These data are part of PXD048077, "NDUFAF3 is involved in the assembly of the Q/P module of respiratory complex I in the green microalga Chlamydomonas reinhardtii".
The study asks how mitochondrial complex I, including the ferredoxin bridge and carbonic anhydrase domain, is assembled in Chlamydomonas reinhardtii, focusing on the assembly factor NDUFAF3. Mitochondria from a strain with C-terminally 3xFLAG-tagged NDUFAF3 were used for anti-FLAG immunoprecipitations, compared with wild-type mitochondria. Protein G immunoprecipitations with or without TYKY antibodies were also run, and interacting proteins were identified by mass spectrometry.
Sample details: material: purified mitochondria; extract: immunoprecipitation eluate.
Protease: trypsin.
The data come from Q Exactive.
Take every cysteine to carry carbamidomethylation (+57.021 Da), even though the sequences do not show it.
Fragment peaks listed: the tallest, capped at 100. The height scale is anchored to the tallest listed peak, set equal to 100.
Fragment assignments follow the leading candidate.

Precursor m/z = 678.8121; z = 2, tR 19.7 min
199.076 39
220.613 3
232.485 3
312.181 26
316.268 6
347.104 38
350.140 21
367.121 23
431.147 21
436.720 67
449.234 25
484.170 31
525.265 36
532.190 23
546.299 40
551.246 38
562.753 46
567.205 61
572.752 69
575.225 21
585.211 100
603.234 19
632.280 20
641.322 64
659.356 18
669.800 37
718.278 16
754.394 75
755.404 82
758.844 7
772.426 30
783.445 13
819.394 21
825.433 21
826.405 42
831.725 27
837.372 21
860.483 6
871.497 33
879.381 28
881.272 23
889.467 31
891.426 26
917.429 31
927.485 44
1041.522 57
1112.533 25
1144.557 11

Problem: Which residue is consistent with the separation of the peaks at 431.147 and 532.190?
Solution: A gap of 101.043 fits threonine (T), residue mass 101.048.

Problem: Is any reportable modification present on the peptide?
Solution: Reportable modification: yes; deamidation on N1.

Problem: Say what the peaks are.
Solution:
  641.322 y_5
  754.394 y_6 +I
  825.433 y_7 +A
  1041.522 y_9 +DT
  1112.533 y_10 +A
  431.147 b_4
  532.190 b_5 +T
  603.234 b_6 +A
  879.381 b_8 +IY
  585.211 b_6-18
  669.800 p-18(2+)

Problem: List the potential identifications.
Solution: N(+0.98)EADTAIYTTEK
Confidence in the match: very strong

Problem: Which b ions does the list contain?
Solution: b4, b5, b6 and b8.

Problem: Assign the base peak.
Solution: That's b_6-18 at m/z 585.211, in other words the first 6 residues (NEADTA), charge 1+ after loss of water.

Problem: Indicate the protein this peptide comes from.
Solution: Uncharacterized protein (CHLRE_09g393200v5, A0A2K3DDD4), residues 569 to 580.

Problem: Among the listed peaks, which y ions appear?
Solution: y5, y6, y7, y9 and y10.